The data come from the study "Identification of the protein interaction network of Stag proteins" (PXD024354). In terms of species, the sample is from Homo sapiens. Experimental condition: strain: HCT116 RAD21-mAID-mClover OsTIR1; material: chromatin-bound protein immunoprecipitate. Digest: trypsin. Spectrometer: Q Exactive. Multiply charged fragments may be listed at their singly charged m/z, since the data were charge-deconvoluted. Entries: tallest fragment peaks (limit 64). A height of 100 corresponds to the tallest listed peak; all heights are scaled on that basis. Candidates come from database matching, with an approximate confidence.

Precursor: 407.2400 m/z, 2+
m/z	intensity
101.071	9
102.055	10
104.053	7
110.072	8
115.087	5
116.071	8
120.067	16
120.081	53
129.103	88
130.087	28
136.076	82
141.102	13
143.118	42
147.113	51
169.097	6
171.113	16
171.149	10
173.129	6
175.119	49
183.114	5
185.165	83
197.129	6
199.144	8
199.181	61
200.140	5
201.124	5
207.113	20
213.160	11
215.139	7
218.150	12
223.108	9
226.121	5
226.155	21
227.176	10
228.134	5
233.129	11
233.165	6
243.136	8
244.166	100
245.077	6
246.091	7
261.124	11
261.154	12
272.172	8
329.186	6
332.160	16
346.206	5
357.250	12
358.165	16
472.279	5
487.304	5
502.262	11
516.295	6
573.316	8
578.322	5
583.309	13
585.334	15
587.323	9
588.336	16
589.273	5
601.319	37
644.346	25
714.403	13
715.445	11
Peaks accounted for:
* 102.06 = immonium E
* 129.10 = y1-H2O
* 130.09 = y1-NH3
* 147.11 = y1
* 185.17 = a2
* 213.16 = b2
* 226.16 = y2-H2O
* 244.17 = y2
* 357.25 = y3
* 472.28 = y4
* 583.31 = y5-H2O
* 601.32 = y5
* 714.40 = y6
Peptide candidates: {"VIEDLPK": "near certain, 99%"}
Modifications: none
Formula: C37H64N8O12
Theoretical neutral mass: 812.4644 Da
Backbone bonds with an ion: 6 of 6
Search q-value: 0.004
Source protein: TBC1 domain family member 31 (TBC1D31, Q96DN5)
Protein positions: 352-358
Species: Homo sapiens
Measured neutral mass: 812.465 Da
Stretches of unproven order: none